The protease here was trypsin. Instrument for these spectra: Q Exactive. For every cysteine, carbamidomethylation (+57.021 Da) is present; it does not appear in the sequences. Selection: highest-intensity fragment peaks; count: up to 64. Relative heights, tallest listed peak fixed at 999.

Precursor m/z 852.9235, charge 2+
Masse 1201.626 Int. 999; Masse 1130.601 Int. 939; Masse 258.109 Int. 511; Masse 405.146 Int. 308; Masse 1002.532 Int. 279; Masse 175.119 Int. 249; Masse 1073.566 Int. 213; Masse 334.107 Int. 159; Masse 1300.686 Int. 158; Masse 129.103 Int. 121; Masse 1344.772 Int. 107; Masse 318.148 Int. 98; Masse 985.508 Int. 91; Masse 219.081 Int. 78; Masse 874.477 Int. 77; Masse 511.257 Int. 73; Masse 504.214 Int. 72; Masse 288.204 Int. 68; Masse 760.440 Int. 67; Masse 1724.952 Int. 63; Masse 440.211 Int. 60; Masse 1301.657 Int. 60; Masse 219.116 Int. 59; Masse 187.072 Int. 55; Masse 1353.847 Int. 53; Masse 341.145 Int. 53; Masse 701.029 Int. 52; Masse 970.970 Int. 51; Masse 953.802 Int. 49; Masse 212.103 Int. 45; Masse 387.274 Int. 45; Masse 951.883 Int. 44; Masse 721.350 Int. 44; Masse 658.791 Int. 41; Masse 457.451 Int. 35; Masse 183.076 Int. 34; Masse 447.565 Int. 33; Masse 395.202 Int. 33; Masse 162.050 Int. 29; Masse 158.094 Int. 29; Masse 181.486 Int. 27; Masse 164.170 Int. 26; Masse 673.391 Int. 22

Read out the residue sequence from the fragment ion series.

For the precursor at m/z 852.9235 in charge state 2+, the neutral mass is 1703.832 Da.

From a start of water plus a proton (19.018), the y ions read from the C-terminal end:
y1 175.119: +156.101 = R
y2 288.204: +113.085 = L/I
y3 387.274: +99.070 = V
y? 673.391: +286.117 = a gap, left open
y? 760.440: +87.049 = S
y? 874.477: +114.037 = N
y? 1002.532: +128.055 = Q
y? 1073.566: +71.034 = A
y? 1130.601: +57.035 = G
y? 1201.626: +71.025 = A
y? 1300.686: +99.060 = V
Mass difference, last y ion to MH+: 404.15 = a gap, left open

Reading the b ions from the N-terminus, with a proton (1.007) as the start:
b? 187.072: +186.065 = maybe W, or A + D, or E + G; order not shown
b? 258.109: +71.037 = A
b? 405.146: +147.037 = M(+15.99)
b? 504.214: +99.068 = V

Reading, N- to C-terminus: [186.065 Da]AM[Oxidation]VAGAQNS[286.117 Da]VLR (unresolved stretches are given as masses). Any L could be I.

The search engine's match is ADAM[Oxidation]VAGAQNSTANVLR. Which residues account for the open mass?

186.065 = AD (calculated 186.064)
286.117 = TAN (calculated 286.128)
The peptide's calculated mass is 1703.826 Da.

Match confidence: firm
Identified fragments:
158.094 y1-NH3
175.119 y1
187.072 b2
219.081 internal AM[Oxidation]
258.109 b3
288.204 y2
318.148 internal AM[Oxidation]V
334.107 internal DAM[Oxidation]
341.145 b4-CH4SO
387.274 y3
405.146 b4
504.214 b5
673.391 y6
760.440 y7
874.477 y8
985.508 y9-NH3
1002.532 y9
1073.566 y10
1130.601 y11
1201.626 y12
1300.686 y13